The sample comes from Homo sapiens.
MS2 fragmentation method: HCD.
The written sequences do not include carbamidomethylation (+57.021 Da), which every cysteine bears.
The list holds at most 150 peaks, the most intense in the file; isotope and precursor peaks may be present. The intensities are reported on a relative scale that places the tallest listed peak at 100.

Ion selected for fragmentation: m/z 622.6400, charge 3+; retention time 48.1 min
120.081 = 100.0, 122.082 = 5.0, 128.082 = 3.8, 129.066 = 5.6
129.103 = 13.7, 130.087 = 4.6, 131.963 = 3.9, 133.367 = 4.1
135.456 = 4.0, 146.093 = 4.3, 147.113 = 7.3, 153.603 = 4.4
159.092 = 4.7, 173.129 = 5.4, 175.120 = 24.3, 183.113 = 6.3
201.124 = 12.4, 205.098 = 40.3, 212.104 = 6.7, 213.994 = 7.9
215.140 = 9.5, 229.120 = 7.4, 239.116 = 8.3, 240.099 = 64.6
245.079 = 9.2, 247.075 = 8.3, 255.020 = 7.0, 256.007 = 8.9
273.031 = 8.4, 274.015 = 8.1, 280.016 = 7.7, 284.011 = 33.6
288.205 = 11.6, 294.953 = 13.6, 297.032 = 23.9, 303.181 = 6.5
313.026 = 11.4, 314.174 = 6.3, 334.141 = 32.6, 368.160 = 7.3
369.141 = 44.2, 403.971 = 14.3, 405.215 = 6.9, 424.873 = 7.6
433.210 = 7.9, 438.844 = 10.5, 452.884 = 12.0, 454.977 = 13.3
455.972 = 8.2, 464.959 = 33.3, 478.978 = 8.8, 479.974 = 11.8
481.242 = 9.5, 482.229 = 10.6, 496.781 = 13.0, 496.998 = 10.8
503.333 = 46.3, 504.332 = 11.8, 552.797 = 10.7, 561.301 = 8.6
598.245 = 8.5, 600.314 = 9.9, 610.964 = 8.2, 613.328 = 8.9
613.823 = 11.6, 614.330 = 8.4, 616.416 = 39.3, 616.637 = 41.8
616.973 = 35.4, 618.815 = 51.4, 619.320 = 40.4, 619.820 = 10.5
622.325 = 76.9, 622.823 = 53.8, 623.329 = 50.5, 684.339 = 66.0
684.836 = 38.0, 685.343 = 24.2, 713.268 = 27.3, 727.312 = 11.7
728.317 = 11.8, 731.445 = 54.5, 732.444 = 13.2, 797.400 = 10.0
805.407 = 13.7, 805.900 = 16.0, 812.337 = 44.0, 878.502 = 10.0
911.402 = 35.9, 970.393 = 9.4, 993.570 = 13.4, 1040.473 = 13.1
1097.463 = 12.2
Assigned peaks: 288.205 is y2 +RL; 503.333 is y4 +SK; 616.416 is y5 +L; 731.445 is y6 +D; 878.502 is y7 +F; 496.781 is y8^2+ +N; 561.301 is y9^2+ +E; 618.815 is y10^2+ +D; 684.339 is y11^2+ +M; 805.407 is y13^2+ +EL; 552.797 is y9-NH3^2+; 239.116 is b2-H2O; 240.099 is b2-NH3; 368.160 is b3-H2O; 369.141 is b3-NH3; 481.242 is b4-H2O; 482.229 is b4-NH3; 727.312 is b6-H2O; 970.393 is b8-H2O; 616.637 is parent-H2O^3+; 173.129 is int(LS-CO); 183.113 is int(LS-H2O); 201.124 is int(LS); 229.120 is int(DL); 245.079 is int(DE); 247.075 is int(MD); 120.081 is Imm-F; 504.332 is y4 iso1; 616.973 is parent-H2O^3+ iso1; 619.320 is y10^2+ iso1; 619.820 is y10^2+ iso2; 684.836 is y11^2+ iso1; 685.343 is y11^2+ iso2; 732.444 is y6 iso1
Proposed sequence: QQELMDENFDLSKRL
Posterior probability: 0.99
Modifications: none | Theoretical neutral mass: 1864.8989 Da | Source protein: Calcium-binding and coiled-coil domain-containing protein 2 (CALCOCO2, Q13137) | Location: 300-314 | Protein's organism: Homo sapiens | Order taken from the database: E3-L4, S12-K13, R14-L15